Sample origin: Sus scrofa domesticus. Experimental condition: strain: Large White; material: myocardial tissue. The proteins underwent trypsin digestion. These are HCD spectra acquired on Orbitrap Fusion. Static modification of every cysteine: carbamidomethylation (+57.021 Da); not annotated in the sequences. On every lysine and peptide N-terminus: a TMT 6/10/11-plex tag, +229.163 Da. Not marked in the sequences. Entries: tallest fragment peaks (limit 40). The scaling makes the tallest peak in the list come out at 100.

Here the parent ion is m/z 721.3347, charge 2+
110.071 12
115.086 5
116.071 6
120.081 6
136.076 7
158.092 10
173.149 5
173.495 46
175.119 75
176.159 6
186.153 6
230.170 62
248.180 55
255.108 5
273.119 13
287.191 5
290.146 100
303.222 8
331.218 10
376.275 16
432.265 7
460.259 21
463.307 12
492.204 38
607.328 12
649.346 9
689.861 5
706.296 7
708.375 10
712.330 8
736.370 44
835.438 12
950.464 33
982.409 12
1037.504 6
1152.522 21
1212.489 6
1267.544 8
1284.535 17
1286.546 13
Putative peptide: TEFEVDSDDR, firm
PTMs: only the fixed ones
Elemental formula: C57[13C]4H93N14[15N]O25
Theoretical neutral mass: 1440.6572 Da
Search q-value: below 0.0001
Source protein: Basigin (BSG, A0A0B8RT65)
Organism: Sus scrofa
Observed mass: 1440.655 Da
Residues the ladder does not order: none
What each peak is: 175.119 y1, 290.146 y2, 492.204 y4, 706.296 y6, 982.409 y8, 331.218 b1, 460.259 b2, 607.328 b3, 736.370 b4, 835.438 b5, 950.464 b6, 1037.504 b7, 1152.522 b8, 1267.544 b9, 158.092 y1-NH3, 273.119 y2-NH3, 303.222 a1, 432.265 a2, 708.375 a4, 712.330 precursor-H2O++, 120.081 imm(F), 230.170 cleaved tag